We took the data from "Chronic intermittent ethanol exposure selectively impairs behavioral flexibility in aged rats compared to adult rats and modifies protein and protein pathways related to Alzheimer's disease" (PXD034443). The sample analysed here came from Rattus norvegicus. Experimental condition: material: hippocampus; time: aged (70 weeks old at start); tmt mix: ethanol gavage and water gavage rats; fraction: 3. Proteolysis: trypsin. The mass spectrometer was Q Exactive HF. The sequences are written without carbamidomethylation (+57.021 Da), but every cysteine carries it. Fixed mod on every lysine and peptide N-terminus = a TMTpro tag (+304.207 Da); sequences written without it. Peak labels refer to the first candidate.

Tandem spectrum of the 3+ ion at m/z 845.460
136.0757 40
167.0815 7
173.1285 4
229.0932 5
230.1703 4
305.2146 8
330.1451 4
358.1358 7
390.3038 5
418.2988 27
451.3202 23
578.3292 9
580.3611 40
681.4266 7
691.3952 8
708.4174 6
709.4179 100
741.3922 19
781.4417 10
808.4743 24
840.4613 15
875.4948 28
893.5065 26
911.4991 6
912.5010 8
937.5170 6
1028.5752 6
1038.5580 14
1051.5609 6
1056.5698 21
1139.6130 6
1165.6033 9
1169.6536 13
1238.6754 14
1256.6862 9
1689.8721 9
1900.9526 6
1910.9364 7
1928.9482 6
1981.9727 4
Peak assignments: 136.0757 is imm(Y), 229.0932 is NN internal, 305.2146 is intact tag, 358.1358 is NNE internal, 390.3038 is a1, 418.2988 is b1, 451.3202 is y1, 580.3611 is y2, 681.4266 is a3, 691.3952 is y3-H2O, 709.4179 is b3, 808.4743 is y4, 875.4948 is b5-H2O, 893.5065 is b5, 937.5170 is y5, 1028.5752 is a6, 1038.5580 is b6-H2O, 1051.5609 is y6, 1056.5698 is b6, 1165.6033 is y7, 1169.6536 is b7, 1238.6754 is b8-H2O, 1256.6862 is b8
Rank 1: IYQPSYLSINNEVEEK
Estimated confidence: 99%
Runners-up: none
Elemental formula: C102[13C]14H182N22[15N]4O36
Share of listed intensity explained: 77%
Bond coverage: 12 of 15
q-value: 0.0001
Measured neutral mass: 2533.358 Da
Order not shown by the fragments: Y2-Q3, P4-S5, V13-E14